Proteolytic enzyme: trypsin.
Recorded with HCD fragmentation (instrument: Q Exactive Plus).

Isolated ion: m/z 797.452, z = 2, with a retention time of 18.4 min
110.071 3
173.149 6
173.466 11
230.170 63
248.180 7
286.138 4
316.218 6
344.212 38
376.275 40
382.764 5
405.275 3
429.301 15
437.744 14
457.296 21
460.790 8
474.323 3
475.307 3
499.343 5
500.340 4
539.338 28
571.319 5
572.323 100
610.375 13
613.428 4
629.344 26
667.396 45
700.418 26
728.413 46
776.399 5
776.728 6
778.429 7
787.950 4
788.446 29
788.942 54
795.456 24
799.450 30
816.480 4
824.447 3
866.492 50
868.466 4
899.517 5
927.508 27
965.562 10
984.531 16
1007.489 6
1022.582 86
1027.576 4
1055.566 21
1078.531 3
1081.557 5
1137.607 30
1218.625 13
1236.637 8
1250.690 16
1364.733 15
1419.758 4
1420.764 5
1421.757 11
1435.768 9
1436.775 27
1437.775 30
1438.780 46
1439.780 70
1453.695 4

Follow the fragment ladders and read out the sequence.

The precursor's neutral mass is 1592.889 Da, given m/z 797.452 and charge 2+.

y ladder, starting at 19.018 for water plus a proton, read from the C-terminus:
y1 376.275: +357.257 = K(+229.16)
y2 539.338: +163.063 = Y
y3 610.375: +71.037 = A
y4 667.396: +57.021 = G
y5 795.456: +128.060 = Q
y6 866.492: +71.036 = A
y7 965.562: +99.070 = V
y8 1022.582: +57.020 = G
y9 1137.607: +115.025 = tentatively D
y10 1250.690: +113.083 = L/I
Remainder from the last y ion to MH+: 343.21 = N with the terminal +229.16

b series, N-terminal end first, starting from the mass of a proton (1.007):
b1 344.212: +343.205 = N with the terminal +229.16
b2 457.296: +113.084 = L/I
b3 572.323: +115.027 = tentatively D
b4 629.344: +57.021 = G
b5 728.413: +99.069 = V
b6 799.450: +71.037 = A
b7 927.508: +128.058 = Q
b8 984.531: +57.023 = G
b9 1055.566: +71.035 = A
b10 1218.625: +163.059 = Y
The whole peptide (MH+ - H2O) lies 357.26 above the last b ion, matching K(+229.16)

Reading, N- to C-terminus: [+229.1629]-NL<115.027>GVAQGAYK[+229.1629] (unresolved stretches are given as masses). Mass does not tell L from I, so L stands for either.

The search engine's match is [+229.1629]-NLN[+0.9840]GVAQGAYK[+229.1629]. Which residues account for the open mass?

115.027 Da is N[+0.9840], whose residues add up to 115.027.
The whole peptide comes to 1592.893 Da, against 1592.889 measured.

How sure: 0.99
Peak identities: b3 at 572.323 | y8 at 1022.582 | intact tag at 230.170 | precursor-NH3²⁺ at 788.942 | y6 at 866.492 | b5 at 728.413 | y4 at 667.396 | y1 at 376.275 | b1 at 344.212 | b6 at 799.450 | y9 at 1137.607 | precursor-H2O²⁺ at 788.446 | y2 at 539.338 | b7 at 927.508 | a5 at 700.418 | b4 at 629.344 | y5 at 795.456 | b9 at 1055.566 | b2 at 457.296 | y10 at 1250.690 | b8 at 984.531 | a2 at 429.301 | y3 at 610.375 | b10 at 1218.625 | y7 at 965.562 | y5-NH3 at 778.429 | a1 at 316.218 | a7 at 899.517 | a9 at 1027.576 | internal LN[+0.9840]G at 286.138